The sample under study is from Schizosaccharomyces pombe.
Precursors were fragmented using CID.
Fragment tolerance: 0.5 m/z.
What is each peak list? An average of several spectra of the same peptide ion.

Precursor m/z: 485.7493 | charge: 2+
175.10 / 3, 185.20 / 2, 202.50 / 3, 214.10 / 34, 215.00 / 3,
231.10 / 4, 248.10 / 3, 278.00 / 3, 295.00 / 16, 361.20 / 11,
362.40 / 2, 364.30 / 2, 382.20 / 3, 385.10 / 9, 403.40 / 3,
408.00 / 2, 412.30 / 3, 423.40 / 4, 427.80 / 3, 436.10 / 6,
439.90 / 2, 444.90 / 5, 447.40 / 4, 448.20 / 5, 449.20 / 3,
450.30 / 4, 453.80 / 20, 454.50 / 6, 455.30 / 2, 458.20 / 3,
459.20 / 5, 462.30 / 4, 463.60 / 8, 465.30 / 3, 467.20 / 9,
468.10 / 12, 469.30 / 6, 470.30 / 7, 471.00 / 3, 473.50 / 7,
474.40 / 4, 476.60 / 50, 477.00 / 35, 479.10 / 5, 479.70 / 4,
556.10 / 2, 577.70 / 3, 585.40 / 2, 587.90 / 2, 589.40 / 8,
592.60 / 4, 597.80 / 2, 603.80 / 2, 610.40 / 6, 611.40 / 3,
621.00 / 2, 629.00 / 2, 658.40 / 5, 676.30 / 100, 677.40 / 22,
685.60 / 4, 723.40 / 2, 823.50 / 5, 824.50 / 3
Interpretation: FM[Oxidation]SLDLTK, secure
PTMs: oxidation on M2 | Molecular formula: C43H71N9O14S | Calculated monoisotopic mass: 969.4841 Da | Bond coverage: 5 of 7 | Source protein: Membrane glycoprotein spo14 (spo14, Q10659) | Location: 283-290 | Species: Schizosaccharomyces pombe
Peak assignments: [(248.10, "y2+"), (295.00, "b2+"), (361.20, "y3+"), (362.40, "y3+ 13C"), (364.30, "b3-H2O+"), (382.20, "b3+"), (467.20, "a4+"), (477.00, "precursor-H2O++"), (589.40, "y5+"), (610.40, "b5+"), (658.40, "y6-H2O+"), (676.30, "y6+"), (677.40, "y6+ 13C"), (723.40, "b6+"), (823.50, "y7+")]